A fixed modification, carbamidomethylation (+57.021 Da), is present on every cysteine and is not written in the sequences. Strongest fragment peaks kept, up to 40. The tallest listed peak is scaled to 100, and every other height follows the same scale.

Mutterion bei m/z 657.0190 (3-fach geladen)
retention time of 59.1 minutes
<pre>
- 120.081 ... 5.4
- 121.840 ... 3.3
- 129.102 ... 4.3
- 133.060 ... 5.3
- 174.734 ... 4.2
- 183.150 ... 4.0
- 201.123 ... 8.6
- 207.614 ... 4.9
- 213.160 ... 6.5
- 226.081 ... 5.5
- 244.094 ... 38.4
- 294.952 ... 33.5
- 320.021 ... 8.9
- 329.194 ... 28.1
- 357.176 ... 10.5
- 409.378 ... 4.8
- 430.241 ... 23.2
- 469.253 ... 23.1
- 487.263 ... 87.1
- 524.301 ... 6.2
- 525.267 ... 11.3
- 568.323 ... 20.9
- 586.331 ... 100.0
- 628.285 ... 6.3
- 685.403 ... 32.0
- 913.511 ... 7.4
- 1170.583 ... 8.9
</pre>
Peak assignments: 329.194 is y(3), 430.241 is y(4), 487.263 is y(5), 586.331 is y(6), 685.403 is y(7), 913.511 is y(9), 244.094 is b(2), 357.176 is b(3), 469.253 is y(5)-H2O, 568.323 is y(6)-H2O, 226.081 is b(2)-H2O, 525.267 is b(5)-H2O, 201.123 is int. LS, 213.160 is int. VL
Candidates: {"DQLSVLENGVDIVVGTPGR isolated at M+1": "90%"}
Share of listed intensity explained: 80%; Bonds covered: 8 of 18; Measured neutral mass: 1968.035 Da (M+1 peak)

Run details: Species of origin: Homo sapiens. Peptides were generated by digestion with trypsin. The spectra were recorded with HCD fragmentation.